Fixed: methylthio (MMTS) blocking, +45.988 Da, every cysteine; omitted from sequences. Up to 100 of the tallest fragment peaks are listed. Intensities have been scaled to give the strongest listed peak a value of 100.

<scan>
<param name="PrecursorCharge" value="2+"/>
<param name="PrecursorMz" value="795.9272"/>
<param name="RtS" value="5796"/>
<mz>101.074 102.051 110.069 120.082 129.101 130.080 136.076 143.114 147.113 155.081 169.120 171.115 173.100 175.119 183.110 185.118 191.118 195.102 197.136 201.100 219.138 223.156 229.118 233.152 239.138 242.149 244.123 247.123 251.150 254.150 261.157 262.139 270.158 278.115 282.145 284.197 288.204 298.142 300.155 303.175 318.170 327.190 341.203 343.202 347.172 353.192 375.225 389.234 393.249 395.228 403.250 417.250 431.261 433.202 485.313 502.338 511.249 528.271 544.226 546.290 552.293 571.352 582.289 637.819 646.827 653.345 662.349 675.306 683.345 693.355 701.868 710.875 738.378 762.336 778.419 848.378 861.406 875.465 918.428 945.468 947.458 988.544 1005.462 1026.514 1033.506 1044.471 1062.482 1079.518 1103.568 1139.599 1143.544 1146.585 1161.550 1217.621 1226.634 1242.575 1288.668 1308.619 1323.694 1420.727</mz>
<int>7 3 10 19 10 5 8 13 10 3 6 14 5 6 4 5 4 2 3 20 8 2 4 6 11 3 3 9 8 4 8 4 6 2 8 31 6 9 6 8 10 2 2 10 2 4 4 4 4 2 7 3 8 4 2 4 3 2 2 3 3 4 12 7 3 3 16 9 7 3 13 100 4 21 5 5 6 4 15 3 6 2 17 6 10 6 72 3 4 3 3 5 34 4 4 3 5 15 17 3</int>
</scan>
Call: GLPPSLTELHLDGNK
Assignment confidence: 99%
Modifications: none
Precursor mass error: -0.9 ppm
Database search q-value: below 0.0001
Protein match: Decorin (DCN, P28675)
Residues: 216-230
Taxon: Gallus gallus
Precursor neutral mass: 1589.840 Da
Fragment assignments: y13^2+ at 710.875 | y12 at 1323.694 | y12^2+ at 662.349 | b2 at 171.115 | y13-18^2+ at 701.868 | y1 at 147.113 | y1-18 at 129.101 | imm(H) at 110.069 | int PPS at 282.145 | y2 at 261.157 | y6 at 683.345 | y9 at 1026.514 | y7-18 at 778.419 | y11 at 1226.634 | y4 at 433.202 | y5 at 546.290 | y13 at 1420.727 | y12-18^2+ at 653.345 | y10 at 1139.599 | y5-18 at 528.271 | int LPPS at 395.228

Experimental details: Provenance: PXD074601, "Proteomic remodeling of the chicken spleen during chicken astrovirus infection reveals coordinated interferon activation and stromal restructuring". Organism: Gallus gallus. Sample conditions: strain: specific-pathogen-free White Leghorn; material: spleen; time: 4 days post-infection. The digestion used trypsin. Recorded on Q Exactive.